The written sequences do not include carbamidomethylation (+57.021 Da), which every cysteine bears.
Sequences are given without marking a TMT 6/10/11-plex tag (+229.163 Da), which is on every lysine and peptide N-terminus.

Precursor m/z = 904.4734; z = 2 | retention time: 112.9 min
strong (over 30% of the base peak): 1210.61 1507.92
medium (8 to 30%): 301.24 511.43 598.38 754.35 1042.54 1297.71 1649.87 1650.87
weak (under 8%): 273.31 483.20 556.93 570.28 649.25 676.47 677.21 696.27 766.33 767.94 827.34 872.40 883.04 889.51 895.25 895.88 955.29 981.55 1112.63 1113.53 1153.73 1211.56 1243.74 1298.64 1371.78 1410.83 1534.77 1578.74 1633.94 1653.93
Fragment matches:
a1: 273.31
b1: 301.24
b3: 511.43
a4: 570.28
b4: 598.38
y11++: 649.25
y5: 696.27
y13++: 754.35
y6: 827.34
b8: 981.55
y8: 1042.54
b9: 1112.63
y10: 1210.61
y10 M+1: 1211.56
b10: 1243.74
y11: 1297.71
y11 M+1: 1298.64
b11: 1371.78
y12: 1410.83
y13: 1507.92
b12: 1534.77
b13: 1633.94
Interpretation: APLSPASQMMQYVR
Match confidence: near certain
Other candidates: -
Modified residues: only the fixed ones
Elemental formula: C76[13C]4H131N20[15N]O22S2
Calculated mass: 1806.9324 Da
Matched intensity: 75%
Bond coverage: 11 of 13
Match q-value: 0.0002
From protein: Uncharacterized protein (PAPYR_6916, A0ABQ8ULB2)
Residues: 194-207
Neutral mass: 1806.932 Da
Residues the ladder does not order: P5-A6, S7-Q8

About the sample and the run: In terms of species, the sample is from Paratrimastix pyriformis. Enzyme: trypsin. Measured on Orbitrap Fusion (CID). Fragment masses are of low resolution, good to about 0.5 m/z.